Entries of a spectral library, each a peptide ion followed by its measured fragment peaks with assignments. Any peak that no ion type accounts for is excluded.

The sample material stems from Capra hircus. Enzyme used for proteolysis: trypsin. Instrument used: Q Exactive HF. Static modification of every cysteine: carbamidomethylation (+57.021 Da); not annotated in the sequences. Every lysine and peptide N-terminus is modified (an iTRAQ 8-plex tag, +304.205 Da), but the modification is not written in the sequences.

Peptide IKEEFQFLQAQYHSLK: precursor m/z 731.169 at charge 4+
101.071 (34) "immonium Q",
110.071 (100) "immonium H",
136.076 (33) "immonium Y",
225.099 (11) "HS internal",
305.209 (24) "whole tag",
394.751 (12) "y4(2+)",
418.292 (27) "b1",
451.315 (46) "y1",
490.322 (16) "b3(2+)",
554.842 (41) "b4(2+)",
564.401 (20) "y2",
628.377 (25) "b5(2+)",
651.435 (39) "y3",
692.405 (70) "b6(2+)",
765.939 (63) "b7(2+)",
788.491 (17) "y4",
822.479 (25) "b8(2+)",
886.503 (19) "b9(2+)"
Confidence: 99%